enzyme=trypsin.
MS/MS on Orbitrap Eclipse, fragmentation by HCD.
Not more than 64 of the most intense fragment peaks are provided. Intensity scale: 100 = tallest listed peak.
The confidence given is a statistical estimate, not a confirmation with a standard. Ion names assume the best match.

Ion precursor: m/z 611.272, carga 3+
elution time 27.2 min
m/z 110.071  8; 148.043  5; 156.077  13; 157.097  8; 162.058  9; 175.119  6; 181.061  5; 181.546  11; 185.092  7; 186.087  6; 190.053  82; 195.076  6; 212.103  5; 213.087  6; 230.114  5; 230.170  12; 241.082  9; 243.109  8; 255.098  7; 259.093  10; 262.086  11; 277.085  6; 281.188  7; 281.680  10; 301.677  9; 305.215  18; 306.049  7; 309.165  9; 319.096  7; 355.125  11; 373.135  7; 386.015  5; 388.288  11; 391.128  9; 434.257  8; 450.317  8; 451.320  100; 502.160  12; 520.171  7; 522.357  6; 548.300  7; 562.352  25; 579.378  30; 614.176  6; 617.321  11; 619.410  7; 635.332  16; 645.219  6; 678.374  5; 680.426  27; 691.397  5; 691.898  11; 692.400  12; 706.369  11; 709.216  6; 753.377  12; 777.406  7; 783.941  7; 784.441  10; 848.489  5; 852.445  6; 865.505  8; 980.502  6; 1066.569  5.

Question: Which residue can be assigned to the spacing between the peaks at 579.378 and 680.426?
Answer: Observed difference: 101.048. Matching residue: threonine (T). Residue mass: 101.048.

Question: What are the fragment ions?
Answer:
mz,ion
451.320,y1
579.378,y2
680.426,y3
865.505,y5
190.053,b1
319.096,b2
709.216,b5
562.352,y2-17
281.680,y2-17^2
255.098,b2-64
645.219,b5-64
162.058,a1
186.087,internal GQ
212.103,internal QT-18
230.114,internal QT
241.082,internal EE-18
259.093,internal EE
262.086,internal NM[Oxidation]
277.085,internal M[Oxidation]E
355.125,internal EEN-18
373.135,internal EEN
391.128,internal ENM[Oxidation]
520.171,internal EENM[Oxidation]
305.215,tag ion

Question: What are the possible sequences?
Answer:
1. [Acetyl]-M[Oxidation]EENM[Oxidation]EEGQTQK[TMTpro] (very strong, 99%)